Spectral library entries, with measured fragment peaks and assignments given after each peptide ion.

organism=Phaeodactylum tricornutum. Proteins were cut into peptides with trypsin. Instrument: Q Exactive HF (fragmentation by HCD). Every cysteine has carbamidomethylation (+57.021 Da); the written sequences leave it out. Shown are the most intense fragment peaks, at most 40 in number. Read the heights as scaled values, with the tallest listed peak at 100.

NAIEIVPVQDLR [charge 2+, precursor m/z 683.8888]
120.081 75
129.102 58
130.086 28
136.076 77
147.112 36
157.133 22
158.092 80 a2
159.076 21
169.133 24
175.119 99 y1
186.087 67 b2
191.082 13
196.060 25
209.092 39
215.139 27
237.086 52
240.134 22
243.134 30
244.166 45
252.133 31
283.074 24
288.202 97 y2
299.171 48 b3
301.084 25
321.155 23
322.187 80
359.029 76
428.212 28 b4
433.171 13
471.289 26
588.276 55
599.309 42
687.343 31
727.411 100 y6
826.470 45 y7
834.414 56
939.559 30 y8
949.436 41
1048.514 45
1068.604 57 y9
Probability correct: 0.99

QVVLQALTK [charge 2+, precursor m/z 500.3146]
101.071 22 a1
110.072 40
120.081 83
129.102 98 y1-H2O
130.086 51 y1-NH3
136.076 90
147.113 82 y1
155.118 17
158.093 13
175.119 53
182.129 97
183.113 100
185.165 18 internal-VL-CO
199.181 35
200.140 83 a2
210.124 55 b2-H2O
213.160 12 internal-VL
228.134 14 b2
242.151 34 internal-LQ
244.165 17
248.161 49 y2
251.115 12
258.146 14
302.201 27
309.195 34 b3-H2O
310.176 14 b3-NH3
313.188 60 internal-LQA
347.138 12
412.255 17 internal-VLQA
422.275 12 b4-H2O
432.281 45 y4
474.258 13
543.320 19 y5-NH3
550.333 18 b5-H2O
560.341 21 y5
621.374 40 b6-H2O
622.369 13
644.377 14
673.421 52 y6
772.494 39 y7
Probability correct: 0.99

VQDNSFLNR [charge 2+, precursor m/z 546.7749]
101.071 32 immonium Q
110.072 100
112.087 9 immonium R-NH3
115.087 15
117.102 55
127.087 11
129.102 73
130.086 60
136.076 91
143.081 11
147.112 60
151.085 11
158.092 10 y1-NH3
166.061 16
175.119 94 y1
185.164 11
194.080 11
210.514 11
228.112 15
228.135 16 b2
242.150 9
244.093 15
267.112 12
273.134 15
284.102 18
289.160 19 y2
301.130 66
310.176 28
402.243 29 y3
430.170 15
438.235 10
466.261 13
488.233 11 y8-H2O 2+
497.282 14
559.339 14
621.337 10
636.347 12 y5
750.384 38 y6
865.413 74 y7
976.454 15 y8-NH3
Probability correct: 0.99

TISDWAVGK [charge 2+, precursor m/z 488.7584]
101.071 14
110.071 3
120.081 21
129.066 7
129.102 37 y1-H2O
130.086 14 y1-NH3
136.076 15
142.123 5
143.118 19
147.113 18 y1
157.133 7
158.093 4
159.077 5
159.092 15 immonium W
171.113 5
173.130 3
175.119 26
185.128 5
185.164 7
187.144 100 a2
197.129 5 b2-H2O
201.124 7
204.134 8 y2
210.121 7
213.159 4
215.140 7 b2
218.150 4
235.117 3
256.092 4
302.184 6
303.202 13 y3
389.146 20 internal-SDW
418.996 13
458.273 15
460.183 21 internal-SDWA
496.263 6
573.302 6
686.380 6
757.418 7
762.377 14 y7
Probability correct: 0.95